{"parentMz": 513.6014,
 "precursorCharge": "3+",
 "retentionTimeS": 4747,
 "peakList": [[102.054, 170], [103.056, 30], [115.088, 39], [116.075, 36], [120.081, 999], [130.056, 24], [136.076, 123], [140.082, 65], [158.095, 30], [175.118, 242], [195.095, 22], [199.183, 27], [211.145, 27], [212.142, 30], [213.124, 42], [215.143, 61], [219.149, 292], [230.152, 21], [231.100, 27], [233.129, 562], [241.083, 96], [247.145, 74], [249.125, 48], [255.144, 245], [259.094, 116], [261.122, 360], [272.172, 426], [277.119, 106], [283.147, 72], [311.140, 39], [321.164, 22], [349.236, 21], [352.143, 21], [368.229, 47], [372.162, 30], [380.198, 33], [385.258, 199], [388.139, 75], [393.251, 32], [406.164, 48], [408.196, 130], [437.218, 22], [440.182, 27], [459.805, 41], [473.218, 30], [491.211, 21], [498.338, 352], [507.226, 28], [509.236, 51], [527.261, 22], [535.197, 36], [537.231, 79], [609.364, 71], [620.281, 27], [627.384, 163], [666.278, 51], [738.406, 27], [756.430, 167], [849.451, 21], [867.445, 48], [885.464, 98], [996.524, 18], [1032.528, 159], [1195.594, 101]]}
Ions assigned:
175.118 → y1
272.172 → y2
385.258 → y3
498.338 → y4
627.384 → y5
756.430 → y6
885.464 → y7
1032.528 → y8
1195.594 → y9
247.145 → b2
158.095 → y1-NH3
255.144 → y2-NH3
368.229 → y3-NH3
609.364 → y5-H2O
738.406 → y6-H2O
867.445 → y7-H2O
219.149 → a2
211.145 → int(LP)
233.129 → int(PY-CO)
241.083 → int(EE-H2O)
249.125 → int(FE-CO)
259.094 → int(EE)
261.122 → int(PY)
277.119 → int(FE)
311.140 → int(YF)
406.164 → int(FEE)
440.182 → int(YFE)
537.231 → int(PYFE)
666.278 → int(PYFEE)
102.054 → E immonium
120.081 → F immonium
136.076 → Y immonium
Sequence: FVPYFEEEILPR
Match probability: 99%
Modified residues: none
Formula: C75H107N15O20
Theoretical neutral mass: 1537.7817 Da
Intensity explained: 83%
Organism: Corynebacterium glutamicum
Stretches of unproven order: F1-V2

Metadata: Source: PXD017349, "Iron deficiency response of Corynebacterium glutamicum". Sampled organism(s): Corynebacterium glutamicum ATCC 13032. Cells disrupted by bead beating; soluble proteins digested in solution with trypsin; ultrafiltered through a 10 kDa filter; nanoLC-MS/MS shotgun (DDA) and SWATH-MS on a TripleTOF 6600. The sample: strain: ATCC 13032; genotype: wild type; material: cells; medium: glucose minimal medium; time: late exponential phase; treatment: regular iron; dose: 36 µM iron. The proteins underwent trypsin digestion. Acquisition was done on TripleTOF 6600.